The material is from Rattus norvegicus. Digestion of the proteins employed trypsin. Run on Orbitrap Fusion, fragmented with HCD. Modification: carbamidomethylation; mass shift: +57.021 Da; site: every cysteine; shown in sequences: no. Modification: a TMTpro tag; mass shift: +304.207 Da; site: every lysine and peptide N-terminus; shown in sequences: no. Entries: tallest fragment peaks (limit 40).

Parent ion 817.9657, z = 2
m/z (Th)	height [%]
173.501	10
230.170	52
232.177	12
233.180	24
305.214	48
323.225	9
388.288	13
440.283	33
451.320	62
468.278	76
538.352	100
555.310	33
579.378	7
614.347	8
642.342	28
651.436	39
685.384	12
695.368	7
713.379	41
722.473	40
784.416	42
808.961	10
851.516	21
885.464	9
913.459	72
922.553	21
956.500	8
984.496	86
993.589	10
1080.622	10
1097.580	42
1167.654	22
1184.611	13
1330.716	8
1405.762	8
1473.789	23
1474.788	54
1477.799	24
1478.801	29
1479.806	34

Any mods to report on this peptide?
No reportable modification.

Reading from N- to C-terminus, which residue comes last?
Lysine [K].

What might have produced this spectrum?
YSSAAEAISK, 99%

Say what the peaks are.
  305.214 tag ion
  440.283 a1
  451.320 y1
  468.278 b1
  538.352 y2
  555.310 b2
  614.347 a3
  642.342 b3
  651.436 y3
  685.384 a4
  695.368 b4-H2O
  713.379 b4
  722.473 y4
  784.416 b5
  808.961 precursor-H2O²⁺
  851.516 y5
  885.464 a6
  913.459 b6
  922.553 y6
  956.500 a7
  984.496 b7
  993.589 y7
  1080.622 y8
  1097.580 b8
  1167.654 y9
  1184.611 b9

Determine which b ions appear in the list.
b1, b2, b3, b4, b5, b6, b7, b8 and b9.

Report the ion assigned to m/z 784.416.
m/z: 784.416 | Ion: b5 | Description: the first 5 residues (YSSAA), charge 1+

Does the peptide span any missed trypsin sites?
There are none.

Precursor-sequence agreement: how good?
The deviation from the calculated m/z of 817.9659 is -0.2 ppm.